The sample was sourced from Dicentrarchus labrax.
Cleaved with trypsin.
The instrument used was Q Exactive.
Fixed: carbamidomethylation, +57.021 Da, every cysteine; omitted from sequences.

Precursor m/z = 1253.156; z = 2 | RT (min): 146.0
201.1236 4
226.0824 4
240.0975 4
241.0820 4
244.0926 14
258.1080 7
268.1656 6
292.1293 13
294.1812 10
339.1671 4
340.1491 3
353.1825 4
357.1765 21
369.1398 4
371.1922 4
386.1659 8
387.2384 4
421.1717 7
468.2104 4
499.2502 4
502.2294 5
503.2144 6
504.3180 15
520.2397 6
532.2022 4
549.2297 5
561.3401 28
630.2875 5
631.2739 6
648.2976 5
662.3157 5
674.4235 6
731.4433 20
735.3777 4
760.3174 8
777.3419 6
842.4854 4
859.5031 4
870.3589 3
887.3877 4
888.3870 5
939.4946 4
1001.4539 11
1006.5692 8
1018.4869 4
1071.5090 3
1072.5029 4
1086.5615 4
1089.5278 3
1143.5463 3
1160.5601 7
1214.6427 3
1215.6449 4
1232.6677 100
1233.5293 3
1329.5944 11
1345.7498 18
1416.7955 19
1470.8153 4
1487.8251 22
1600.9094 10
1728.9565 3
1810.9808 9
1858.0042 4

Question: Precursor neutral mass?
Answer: 2504.297 Da, from (m/z − 1.00728) × 2.

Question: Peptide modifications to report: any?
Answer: Negative.

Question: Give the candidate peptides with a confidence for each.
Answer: QDIYQEQLAAIPEFQGLGPLFK (prob. 0.99)

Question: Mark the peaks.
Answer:
226.0824 b2-H2O
240.0975 int. QE-H2O
244.0926 b2
258.1080 int. QE
268.1656 int. LGP
292.1293 int. YQ
294.1812 y2
339.1671 b3-H2O
340.1491 b3-NH3
353.1825 int. EQL-H2O
357.1765 b3
371.1922 int. EQL
386.1659 int. QEQ
421.1717 int. YQE
499.2502 int. QEQL
502.2294 b4-H2O
503.2144 b4-NH3
504.3180 y4
520.2397 b4
549.2297 int. YQEQ
561.3401 y5
630.2875 b5-H2O
631.2739 b5-NH3
648.2976 b5
674.4235 y6
731.4433 y7
760.3174 b6-NH3
777.3419 b6
859.5031 y8
887.3877 b7-H2O
888.3870 b7-H2O M+1
1001.4539 b8-NH3
1006.5692 y9
1018.4869 b8
1071.5090 b9-H2O
1072.5029 b9-NH3
1089.5278 b9
1160.5601 b10
1215.6449 y11-NH3
1232.6677 y11
1345.7498 y12
1416.7955 y13
1487.8251 y14
1600.9094 y15
1728.9565 y16
1858.0042 y17

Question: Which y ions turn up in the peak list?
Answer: y2, y4, y5, y6, y7, y8, y9, y11, y12, y13, y14, y15, y16 and y17.

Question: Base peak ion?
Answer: You are looking at y11 at m/z 1232.6677, which corresponds to the last 11 residues (PEFQGLGPLFK), charge 1+.